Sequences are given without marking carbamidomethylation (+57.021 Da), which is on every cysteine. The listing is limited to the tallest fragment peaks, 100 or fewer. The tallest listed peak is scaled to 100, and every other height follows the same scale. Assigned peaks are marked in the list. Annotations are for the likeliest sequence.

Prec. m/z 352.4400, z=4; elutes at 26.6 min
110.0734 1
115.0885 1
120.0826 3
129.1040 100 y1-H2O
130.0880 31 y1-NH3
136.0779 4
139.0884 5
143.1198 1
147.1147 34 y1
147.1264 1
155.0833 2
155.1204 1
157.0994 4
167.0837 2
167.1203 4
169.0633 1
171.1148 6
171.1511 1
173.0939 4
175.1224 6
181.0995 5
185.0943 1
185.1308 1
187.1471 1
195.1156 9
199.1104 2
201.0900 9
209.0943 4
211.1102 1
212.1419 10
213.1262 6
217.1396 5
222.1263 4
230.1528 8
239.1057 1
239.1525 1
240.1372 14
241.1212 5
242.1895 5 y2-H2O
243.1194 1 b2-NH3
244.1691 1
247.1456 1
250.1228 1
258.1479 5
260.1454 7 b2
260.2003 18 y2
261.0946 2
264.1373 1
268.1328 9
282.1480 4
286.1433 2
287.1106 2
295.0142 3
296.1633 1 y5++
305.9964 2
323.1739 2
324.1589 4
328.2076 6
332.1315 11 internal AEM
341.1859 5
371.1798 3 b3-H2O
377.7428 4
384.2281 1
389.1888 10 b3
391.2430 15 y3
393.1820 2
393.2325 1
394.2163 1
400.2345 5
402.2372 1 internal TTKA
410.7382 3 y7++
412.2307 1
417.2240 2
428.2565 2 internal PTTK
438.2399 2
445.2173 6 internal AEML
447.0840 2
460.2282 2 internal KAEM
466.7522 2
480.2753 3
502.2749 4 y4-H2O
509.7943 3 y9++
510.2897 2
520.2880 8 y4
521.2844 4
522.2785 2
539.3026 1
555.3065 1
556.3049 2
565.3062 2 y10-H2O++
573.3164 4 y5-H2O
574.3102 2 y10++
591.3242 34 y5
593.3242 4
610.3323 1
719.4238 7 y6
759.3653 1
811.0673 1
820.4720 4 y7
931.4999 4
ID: MKEPTTKAEMLK
Conf.: secure
Molecular formula: C60H107N15O19S2
Monoisotopic mass: 1405.7309 Da
Mass error: -0.0 ppm
Share of listed intensity explained: 57%
Bond coverage: 9 of 11
Source protein: Melanoma-associated antigen B4 (MAGEB4, O15481)

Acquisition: The origin of the sample is Homo sapiens. The digestion used trypsin. Fragmentation by HCD.